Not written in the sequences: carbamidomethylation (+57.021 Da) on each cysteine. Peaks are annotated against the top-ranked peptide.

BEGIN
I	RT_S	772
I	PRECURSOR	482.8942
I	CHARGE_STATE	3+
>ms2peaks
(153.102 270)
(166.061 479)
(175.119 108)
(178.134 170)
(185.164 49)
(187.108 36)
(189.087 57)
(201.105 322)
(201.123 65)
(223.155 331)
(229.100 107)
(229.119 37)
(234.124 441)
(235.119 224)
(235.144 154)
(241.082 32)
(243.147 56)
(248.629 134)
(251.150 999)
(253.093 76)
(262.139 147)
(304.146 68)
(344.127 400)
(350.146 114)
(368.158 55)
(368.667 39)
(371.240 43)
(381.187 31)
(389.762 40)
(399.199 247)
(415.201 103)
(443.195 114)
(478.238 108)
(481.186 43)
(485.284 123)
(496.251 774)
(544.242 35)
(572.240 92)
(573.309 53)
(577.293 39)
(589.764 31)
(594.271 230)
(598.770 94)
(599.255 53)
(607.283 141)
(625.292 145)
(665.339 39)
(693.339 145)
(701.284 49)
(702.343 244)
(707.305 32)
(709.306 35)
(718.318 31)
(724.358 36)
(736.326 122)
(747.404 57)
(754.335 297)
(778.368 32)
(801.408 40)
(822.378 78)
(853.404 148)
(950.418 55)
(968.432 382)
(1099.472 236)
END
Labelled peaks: 201.105 [int(PM-CO)] | 201.123 [int(VE-CO)] | 223.155 [a_2+] | 229.100 [int(PM)] | 229.119 [int(VE)] | 235.119 [int(HP)] | 248.629 [y_4++] | 251.150 [b_2+] | 253.093 [int(HD)] | 262.139 [y_2+] | 304.146 [y_5-H2O++] | 344.127 [int(PMD)] | 350.146 [int(PHD)] | 368.667 [y_6-H2O++] | 381.187 [y_3-H2O+] | 399.199 [y_3+] | 443.195 [int(PMDV)] | 478.238 [y_4-H2O+] | 481.186 [int(HPMD)] | 496.251 [y_4+] | 572.240 [int(PMDVE)] | 589.764 [y_10-H2O++] | 594.271 [b_5+] | 598.770 [y_10++] | 607.283 [y_5-H2O+] | 625.292 [y_5+] | 665.339 [a_6+] | 693.339 [b_6+] | 701.284 [int(PMDVEE)] | 736.326 [y_6-H2O+] | 754.335 [y_6+] | 822.378 [b_7+] | 853.404 [y_7+] | 950.418 [y_8-H2O+] | 968.432 [y_8+] | 1099.472 [y_9+]
Best candidate: LHPMDVEEPHDK (prob. 0.99)
Modifications: none
Molecular formula: C62H95N17O21S
Calculated monoisotopic mass: 1445.6609 Da
Intensity explained: 70%
Cleavages seen: 9 of 11
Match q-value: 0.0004
Neutral mass: 1445.661 Da

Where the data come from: The specimen is from Nicotiana benthamiana. Conditions of this sample: material: leaf; treatment: AZD-8055 (TOR inhibitor); dose: 10 µM. The peptides result from digestion with trypsin. Acquisition: HCD on Q Exactive.